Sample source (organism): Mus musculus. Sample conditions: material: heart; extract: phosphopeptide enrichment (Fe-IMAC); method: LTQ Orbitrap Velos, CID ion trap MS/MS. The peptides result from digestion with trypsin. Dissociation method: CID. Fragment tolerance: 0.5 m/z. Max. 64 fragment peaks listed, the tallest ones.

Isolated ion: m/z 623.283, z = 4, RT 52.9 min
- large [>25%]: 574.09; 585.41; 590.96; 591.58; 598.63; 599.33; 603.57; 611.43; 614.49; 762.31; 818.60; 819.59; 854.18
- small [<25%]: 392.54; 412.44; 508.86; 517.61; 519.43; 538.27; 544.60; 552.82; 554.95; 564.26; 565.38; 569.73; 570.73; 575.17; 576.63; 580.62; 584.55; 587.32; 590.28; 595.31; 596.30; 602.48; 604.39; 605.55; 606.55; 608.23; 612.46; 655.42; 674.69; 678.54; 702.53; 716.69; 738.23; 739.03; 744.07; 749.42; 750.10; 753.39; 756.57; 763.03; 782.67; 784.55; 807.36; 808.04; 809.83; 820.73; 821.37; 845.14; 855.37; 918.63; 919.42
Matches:
1. VQHELDEAEERADIAES[Phospho]QVNK: favoured, 80%
2. none of these: outside chance, 20%
Neutral mass: 2489.103 Da
Ions assigned: 590.96 = b10++, 598.63 = p-H3PO4++++, 655.42 = y5, 762.31 = b13++, 818.60 = b14++, 854.18 = b15++, 918.63 = b16++